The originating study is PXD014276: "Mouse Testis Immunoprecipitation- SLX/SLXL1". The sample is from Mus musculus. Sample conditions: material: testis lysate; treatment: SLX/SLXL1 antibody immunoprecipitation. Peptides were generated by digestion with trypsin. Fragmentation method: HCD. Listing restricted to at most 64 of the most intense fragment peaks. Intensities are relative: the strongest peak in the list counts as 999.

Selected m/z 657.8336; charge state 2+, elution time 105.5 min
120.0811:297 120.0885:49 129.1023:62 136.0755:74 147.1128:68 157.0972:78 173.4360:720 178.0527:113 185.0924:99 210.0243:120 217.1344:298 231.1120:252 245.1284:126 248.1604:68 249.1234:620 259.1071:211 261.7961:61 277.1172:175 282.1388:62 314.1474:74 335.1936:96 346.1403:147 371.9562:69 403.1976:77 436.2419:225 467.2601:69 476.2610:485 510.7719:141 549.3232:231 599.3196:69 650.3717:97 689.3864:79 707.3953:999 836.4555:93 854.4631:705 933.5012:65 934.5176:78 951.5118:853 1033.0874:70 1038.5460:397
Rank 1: EFSPFGTITSTK (very high)
Share of listed intensity explained: 79% | Bonds covered: 10 of 11 | Neutral mass: 1313.653 Da | Order taken from the database: E1-F2
Peak identities: imm F (120.0811); y1-H2O (129.1023); y1 (147.1128); int SP-CO (157.0972); int SP (185.0924); int PF-CO (217.1344); int PF (245.1284); y2 (248.1604); a2 (249.1234); b2-H2O (259.1071); b2 (277.1172); y3 (335.1936); b3-H2O (346.1403); int PFGT (403.1976); y4 (436.2419); y9-H2O 2+ (467.2601); y9 2+ (476.2610); y10-H2O 2+ (510.7719); y5 (549.3232); y6 (650.3717); y7-H2O (689.3864); y7 (707.3953); y8-H2O (836.4555); y8 (854.4631); y9-H2O (933.5012); y9 (951.5118); y10 (1038.5460)